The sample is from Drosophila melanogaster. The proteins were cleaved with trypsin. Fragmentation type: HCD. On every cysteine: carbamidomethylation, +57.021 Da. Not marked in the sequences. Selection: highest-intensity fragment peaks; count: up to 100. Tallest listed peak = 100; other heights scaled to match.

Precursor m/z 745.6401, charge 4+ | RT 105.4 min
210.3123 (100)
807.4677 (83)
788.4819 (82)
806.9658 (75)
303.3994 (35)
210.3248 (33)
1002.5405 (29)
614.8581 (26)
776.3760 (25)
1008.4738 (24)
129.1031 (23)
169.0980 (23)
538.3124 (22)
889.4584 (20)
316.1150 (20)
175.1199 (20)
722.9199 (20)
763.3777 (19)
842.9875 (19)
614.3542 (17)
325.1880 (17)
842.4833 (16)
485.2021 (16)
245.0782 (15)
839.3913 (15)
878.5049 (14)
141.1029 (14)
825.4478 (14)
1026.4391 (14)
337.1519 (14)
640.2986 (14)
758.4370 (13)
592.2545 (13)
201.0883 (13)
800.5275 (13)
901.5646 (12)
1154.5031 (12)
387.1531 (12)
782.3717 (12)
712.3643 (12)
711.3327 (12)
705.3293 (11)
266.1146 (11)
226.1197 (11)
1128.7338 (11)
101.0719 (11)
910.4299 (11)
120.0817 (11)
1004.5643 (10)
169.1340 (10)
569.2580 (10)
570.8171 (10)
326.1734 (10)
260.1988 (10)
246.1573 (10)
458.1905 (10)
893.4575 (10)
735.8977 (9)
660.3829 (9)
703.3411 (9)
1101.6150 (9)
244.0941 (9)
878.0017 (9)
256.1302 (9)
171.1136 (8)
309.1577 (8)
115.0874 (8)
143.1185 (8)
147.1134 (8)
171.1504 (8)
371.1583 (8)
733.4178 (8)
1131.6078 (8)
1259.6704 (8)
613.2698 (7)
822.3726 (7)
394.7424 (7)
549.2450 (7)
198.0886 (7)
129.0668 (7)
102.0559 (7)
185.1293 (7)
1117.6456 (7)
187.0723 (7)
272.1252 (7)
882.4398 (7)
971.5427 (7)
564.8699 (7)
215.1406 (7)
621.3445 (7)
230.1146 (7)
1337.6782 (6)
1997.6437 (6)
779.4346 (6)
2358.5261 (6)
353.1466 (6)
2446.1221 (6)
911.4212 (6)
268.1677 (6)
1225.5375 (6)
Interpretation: GAPVENEAAAEDAAAPASGGDVKIPQLFRK
Est. probability: 99%
Close rivals: -
Precursor error: +7.2 ppm
Bonds covered: 15 of 29
Protein's organism: Drosophila melanogaster
Neutral mass: 2978.531 Da
Residues the ladder does not order: G1-A2, E5-A9, E11-D12, S18-D21, V22-K23, P25-R29
Ions assigned: 147.11 y1, 788.48 y6, 394.74 y6^2+, 901.56 y7, 1128.73 y9, 564.87 y9^2+, 722.92 y13^2+, 758.44 y14^2+, 806.97 y15^2+, 538.31 y15^3+, 842.48 y16^2+, 878.00 y17^2+, 129.07 b2, 226.12 b3, 325.19 b4, 839.39 b9, 910.43 b10, 1154.50 b12, 1225.54 b13, 129.10 y1-H2O, 822.37 b9-NH3, 101.07 a2, 882.44 a10, 256.13 PAS internal, 268.17 APV internal, 272.13 EAA internal, 316.12 AED internal, 326.17 PVE internal, 387.15 AAED internal, 485.20 PASGGD internal, 569.26 PVENE internal, 640.30 PVENEA internal, 102.06 immonium E, 120.08 immonium F, 807.47 y15^2+ isotope, 842.99 y16^2+ isotope, 878.50 y17^2+ isotope